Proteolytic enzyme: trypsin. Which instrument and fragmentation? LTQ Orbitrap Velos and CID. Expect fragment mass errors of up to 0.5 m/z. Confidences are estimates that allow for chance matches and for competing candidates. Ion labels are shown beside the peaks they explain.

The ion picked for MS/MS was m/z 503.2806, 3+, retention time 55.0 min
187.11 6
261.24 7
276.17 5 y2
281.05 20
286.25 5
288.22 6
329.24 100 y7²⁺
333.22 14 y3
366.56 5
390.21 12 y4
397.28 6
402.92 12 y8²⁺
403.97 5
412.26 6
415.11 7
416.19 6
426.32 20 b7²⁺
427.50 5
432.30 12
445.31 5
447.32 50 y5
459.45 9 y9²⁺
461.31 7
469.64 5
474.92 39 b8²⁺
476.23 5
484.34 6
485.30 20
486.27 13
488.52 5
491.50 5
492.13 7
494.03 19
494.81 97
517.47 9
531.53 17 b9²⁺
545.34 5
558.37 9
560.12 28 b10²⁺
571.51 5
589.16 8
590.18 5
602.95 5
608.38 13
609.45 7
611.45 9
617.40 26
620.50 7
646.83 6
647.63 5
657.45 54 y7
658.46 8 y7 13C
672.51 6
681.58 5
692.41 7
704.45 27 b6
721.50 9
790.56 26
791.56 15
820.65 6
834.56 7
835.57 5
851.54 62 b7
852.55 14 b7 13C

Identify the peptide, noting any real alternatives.
KLAYDLFPIGGGTR (prob. 0.99)

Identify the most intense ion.
For m/z 329.24, the assignment is y7²⁺: the last 7 residues (PIGGGTR), charge 2+.